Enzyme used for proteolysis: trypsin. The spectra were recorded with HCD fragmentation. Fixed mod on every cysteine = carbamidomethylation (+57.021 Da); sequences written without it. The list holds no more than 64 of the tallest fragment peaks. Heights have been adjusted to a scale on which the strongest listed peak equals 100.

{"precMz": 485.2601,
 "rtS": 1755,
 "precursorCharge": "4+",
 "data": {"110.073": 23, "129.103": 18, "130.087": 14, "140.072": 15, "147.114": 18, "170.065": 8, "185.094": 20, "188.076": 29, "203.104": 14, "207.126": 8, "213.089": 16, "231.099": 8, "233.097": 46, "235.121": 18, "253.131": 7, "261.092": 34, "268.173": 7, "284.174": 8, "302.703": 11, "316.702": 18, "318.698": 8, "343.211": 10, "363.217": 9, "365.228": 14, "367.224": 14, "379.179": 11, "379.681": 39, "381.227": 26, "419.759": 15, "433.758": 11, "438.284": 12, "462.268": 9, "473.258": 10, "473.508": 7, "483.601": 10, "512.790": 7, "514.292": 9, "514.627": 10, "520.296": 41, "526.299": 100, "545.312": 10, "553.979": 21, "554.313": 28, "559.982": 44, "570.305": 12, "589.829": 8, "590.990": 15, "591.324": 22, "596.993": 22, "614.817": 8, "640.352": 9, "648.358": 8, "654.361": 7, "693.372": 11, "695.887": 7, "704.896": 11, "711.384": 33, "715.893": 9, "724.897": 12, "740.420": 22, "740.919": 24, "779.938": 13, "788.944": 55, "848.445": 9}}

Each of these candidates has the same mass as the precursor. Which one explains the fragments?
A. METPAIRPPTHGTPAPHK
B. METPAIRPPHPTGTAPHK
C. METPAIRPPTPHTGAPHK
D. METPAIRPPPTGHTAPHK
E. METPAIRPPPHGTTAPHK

Answer: E
For the b and y ions, the match counts are 12 for A, 13 for B, 12 for C, 13 for D and 15 for E.

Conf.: 99%
Fragment ions: 147.114: y1 | 284.174: y2 | 381.227: y3 | 654.361: y6 | 711.384: y7 | 848.445: y8 | 473.258: y9(2+) | 570.305: y11(2+) | 648.358: y12(2+) | 704.896: y13(2+) | 740.420: y14(2+) | 788.944: y15(2+) | 526.299: y15(3+) | 559.982: y16(3+) | 261.092: b2 | 129.103: y1-18 | 130.087: y1-17 | 363.217: y3-18 | 693.372: y7-18 | 695.887: y13-18(2+) | 779.938: y15-18(2+) | 233.097: a2 | 185.094: internal TT-18 | 203.104: internal TT | 207.126: internal PH-28 | 213.089: internal ET-18 | 231.099: internal ET | 235.121: internal PH | 438.284: internal PAIR | 110.073: immonium H | 740.919: y14(2+) 13C